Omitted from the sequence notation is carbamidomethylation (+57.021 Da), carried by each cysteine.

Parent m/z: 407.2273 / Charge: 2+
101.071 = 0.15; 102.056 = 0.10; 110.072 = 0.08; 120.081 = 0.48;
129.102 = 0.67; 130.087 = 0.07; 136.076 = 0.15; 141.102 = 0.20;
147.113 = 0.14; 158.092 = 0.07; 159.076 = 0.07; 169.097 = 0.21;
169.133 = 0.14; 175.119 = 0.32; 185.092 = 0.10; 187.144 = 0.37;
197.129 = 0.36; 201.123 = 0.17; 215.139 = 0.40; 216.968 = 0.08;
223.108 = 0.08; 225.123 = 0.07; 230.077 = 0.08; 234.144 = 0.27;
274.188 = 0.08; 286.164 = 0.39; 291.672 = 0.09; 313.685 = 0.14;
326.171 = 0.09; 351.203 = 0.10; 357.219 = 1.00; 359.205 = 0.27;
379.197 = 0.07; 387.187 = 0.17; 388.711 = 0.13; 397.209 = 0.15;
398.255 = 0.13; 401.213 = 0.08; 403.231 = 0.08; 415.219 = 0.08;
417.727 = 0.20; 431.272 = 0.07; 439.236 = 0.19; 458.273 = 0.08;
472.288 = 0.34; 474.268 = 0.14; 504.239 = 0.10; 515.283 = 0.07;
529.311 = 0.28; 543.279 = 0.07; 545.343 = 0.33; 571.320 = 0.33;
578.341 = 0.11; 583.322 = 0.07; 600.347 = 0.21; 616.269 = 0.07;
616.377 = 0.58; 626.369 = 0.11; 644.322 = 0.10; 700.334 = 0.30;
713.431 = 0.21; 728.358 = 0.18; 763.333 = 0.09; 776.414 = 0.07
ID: ELPAEVR (99%)
Molecular formula: C35H60N10O12
Monoisotopic mass: 812.4392 Da
Share of listed intensity explained: 16%
Backbone bonds with an ion: 5 of 6
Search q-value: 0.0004
Species: Mus musculus
Observed mass: 812.440 Da
Stretches of unproven order: E1-L2
Annotated peaks: a1 (102.056), y1-NH3 (158.092), y1 (175.119), a2 (215.139), b2-H2O (225.123), y2 (274.188), y5++ (286.164), y3 (403.231), y4 (474.268), y5 (571.320)

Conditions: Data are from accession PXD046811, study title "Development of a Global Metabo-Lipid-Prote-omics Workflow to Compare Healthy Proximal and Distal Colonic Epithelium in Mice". Material from Mus musculus was analysed. Recorded for this sample: genotype: wild type; health: healthy. The proteins had been digested by trypsin. MS/MS on Q Exactive HF-X, fragmentation by HCD.